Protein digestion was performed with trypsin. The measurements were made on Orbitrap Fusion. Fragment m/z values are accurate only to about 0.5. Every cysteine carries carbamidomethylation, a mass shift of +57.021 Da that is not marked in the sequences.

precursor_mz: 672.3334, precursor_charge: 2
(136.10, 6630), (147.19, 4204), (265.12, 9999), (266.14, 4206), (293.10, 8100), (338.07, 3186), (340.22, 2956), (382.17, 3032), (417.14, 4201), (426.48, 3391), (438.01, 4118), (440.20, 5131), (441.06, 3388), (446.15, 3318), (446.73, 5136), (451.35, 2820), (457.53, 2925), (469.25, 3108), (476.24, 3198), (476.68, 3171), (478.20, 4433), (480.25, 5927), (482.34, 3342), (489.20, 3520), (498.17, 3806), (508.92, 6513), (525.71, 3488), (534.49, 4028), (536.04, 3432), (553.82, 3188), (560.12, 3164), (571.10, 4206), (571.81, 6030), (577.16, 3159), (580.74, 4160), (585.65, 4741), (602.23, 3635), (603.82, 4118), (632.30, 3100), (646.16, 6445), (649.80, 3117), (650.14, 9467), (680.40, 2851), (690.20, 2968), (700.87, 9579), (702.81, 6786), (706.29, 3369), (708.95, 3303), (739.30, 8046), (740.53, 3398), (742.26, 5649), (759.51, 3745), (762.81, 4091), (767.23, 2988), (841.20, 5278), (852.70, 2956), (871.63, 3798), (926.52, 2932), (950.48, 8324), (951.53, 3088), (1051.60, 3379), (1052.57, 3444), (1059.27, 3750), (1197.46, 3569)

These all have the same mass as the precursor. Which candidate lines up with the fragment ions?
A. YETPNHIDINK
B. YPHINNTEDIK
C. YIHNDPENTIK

A. The counts of b and y ions that match are 10 for A, 4 for B and 4 for C.

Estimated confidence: 98%
Peak annotations:
265.12	a2+
950.48	y8+
293.10	b2+
739.30	y6+
742.26	b6+
147.19	y1+
602.23	y5+
1197.46	b10+
489.20	y4+
1051.60	y9+
951.53	y8+ 13C